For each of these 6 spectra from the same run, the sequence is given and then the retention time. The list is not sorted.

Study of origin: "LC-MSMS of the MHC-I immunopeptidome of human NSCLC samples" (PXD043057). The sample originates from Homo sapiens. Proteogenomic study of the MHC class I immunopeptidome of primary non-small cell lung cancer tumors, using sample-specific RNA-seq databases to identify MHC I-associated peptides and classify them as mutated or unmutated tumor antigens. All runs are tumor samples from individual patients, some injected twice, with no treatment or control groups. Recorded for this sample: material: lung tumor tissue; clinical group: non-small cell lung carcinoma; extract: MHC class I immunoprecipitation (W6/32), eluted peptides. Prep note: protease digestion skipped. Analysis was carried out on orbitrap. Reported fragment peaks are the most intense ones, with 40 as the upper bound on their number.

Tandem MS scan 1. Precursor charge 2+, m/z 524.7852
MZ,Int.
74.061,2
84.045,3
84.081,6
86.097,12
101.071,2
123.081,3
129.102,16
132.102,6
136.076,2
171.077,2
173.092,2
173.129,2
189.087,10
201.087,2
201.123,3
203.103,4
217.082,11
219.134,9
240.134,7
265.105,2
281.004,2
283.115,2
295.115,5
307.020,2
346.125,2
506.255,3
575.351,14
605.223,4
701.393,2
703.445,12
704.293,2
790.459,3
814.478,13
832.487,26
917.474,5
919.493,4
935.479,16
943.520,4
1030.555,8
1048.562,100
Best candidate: SEEKSRLSI, 0.98
Assignments:
ion	m/z
y1	132.102
y2	219.134
y5	575.351
y6	703.445
y7	832.487
b2	217.082
b3	346.125
b8	917.474
y2-H2O	201.123
y7-H2O	814.478
y8-H2O	943.520
a2	189.087
p	1048.562
imm. E-H2O	84.045
imm. K-NH3	84.081
imm. L/I	86.097
Retention time: 40.4 min

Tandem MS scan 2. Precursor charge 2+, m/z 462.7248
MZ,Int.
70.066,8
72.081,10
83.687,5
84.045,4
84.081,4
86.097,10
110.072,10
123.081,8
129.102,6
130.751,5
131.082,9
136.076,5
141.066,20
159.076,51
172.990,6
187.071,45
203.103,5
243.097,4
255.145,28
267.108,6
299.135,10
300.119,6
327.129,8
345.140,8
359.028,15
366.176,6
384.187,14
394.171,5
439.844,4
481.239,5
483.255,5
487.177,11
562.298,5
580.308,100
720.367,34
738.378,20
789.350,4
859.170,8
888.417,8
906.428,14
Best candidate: GEGTPVEHV, 0.99
Assignments:
ion	m/z
y2	255.145
y3	384.187
y4	483.255
y5	580.308
y7	738.378
b2	187.071
b4	345.140
y3-H2O	366.176
y5-H2O	562.298
y7-H2O	720.367
b4-H2O	327.129
b8-H2O	789.350
a2	159.076
int. EH	267.108
imm. P	70.066
imm. V	72.081
imm. E-H2O	84.045
imm. H	110.072
Retention time: 31.5 min

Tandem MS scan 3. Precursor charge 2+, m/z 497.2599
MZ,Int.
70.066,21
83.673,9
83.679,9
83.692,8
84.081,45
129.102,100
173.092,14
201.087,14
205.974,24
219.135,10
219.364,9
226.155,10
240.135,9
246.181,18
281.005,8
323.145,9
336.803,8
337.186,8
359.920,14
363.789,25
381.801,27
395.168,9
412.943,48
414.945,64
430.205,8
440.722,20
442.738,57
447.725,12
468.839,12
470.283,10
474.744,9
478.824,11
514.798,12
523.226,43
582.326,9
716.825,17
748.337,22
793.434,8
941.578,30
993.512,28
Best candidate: AEGHQPQKV, 0.98
Assignments:
ion	m/z
y2	246.181
y7	793.434
b2	201.087
b4	395.168
b5	523.226
b7	748.337
y5-NH3	582.326
b8-NH3(2+)	430.205
a2	173.092
p	993.512
int. GHQ	323.145
imm. P	70.066
imm. K-NH3	84.081
Retention time: 13.9 min

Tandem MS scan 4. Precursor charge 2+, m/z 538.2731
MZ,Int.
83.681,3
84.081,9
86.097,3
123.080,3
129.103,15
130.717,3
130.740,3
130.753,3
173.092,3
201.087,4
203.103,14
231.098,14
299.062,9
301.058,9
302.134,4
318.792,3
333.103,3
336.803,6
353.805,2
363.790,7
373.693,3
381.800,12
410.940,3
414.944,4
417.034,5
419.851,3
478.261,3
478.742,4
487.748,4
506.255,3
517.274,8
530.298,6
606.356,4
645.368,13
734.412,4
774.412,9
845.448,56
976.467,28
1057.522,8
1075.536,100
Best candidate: TEAEKNERV, 0.99
Assignments:
ion	m/z
y4	517.274
y5	645.368
y6	774.412
y7	845.448
y8(2+)	487.748
b2	231.098
b3	302.134
y8-H2O(2+)	478.742
a2	203.103
p	1075.536
imm. K-NH3	84.081
Retention time: 14.8 min

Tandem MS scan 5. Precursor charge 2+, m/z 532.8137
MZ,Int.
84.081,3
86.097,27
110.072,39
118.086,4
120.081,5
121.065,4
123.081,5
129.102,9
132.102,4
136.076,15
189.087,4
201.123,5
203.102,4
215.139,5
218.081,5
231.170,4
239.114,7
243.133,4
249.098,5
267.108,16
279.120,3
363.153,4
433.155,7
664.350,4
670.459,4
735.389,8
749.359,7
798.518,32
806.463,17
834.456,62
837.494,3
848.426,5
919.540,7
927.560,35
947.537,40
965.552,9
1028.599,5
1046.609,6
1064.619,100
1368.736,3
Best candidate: HEQLRAVIV, 0.99
Assignments:
ion	m/z
y1	118.086
y2	231.170
y6	670.459
y7	798.518
y8	927.560
b2	267.108
b5	664.350
b6	735.389
b7	834.456
b8	947.537
b2-H2O	249.098
a2	239.114
a7	806.463
a8	919.540
p	1064.619
imm. L/I	86.097
imm. H	110.072
Retention time: 50.8 min

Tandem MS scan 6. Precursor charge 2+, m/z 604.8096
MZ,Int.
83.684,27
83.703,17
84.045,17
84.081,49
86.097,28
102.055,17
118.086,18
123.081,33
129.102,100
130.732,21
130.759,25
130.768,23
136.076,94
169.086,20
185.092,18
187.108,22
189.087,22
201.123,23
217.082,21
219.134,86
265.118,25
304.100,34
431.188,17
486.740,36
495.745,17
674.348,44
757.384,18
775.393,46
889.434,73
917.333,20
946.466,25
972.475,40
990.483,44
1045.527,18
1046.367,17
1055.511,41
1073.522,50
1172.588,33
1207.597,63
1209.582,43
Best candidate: SETRSITNTTV, 0.99
Assignments:
ion	m/z
y1	118.086
y2	219.134
b2	217.082
b6	674.348
b7	775.393
b8	889.434
b9	990.483
b9(2+)	495.745
y2-H2O	201.123
b7-H2O	757.384
b9-H2O	972.475
b9-H2O(2+)	486.740
b10-H2O	1073.522
a2	189.087
imm. E-H2O	84.045
imm. L/I	86.097
imm. E	102.055
Retention time: 36.6 min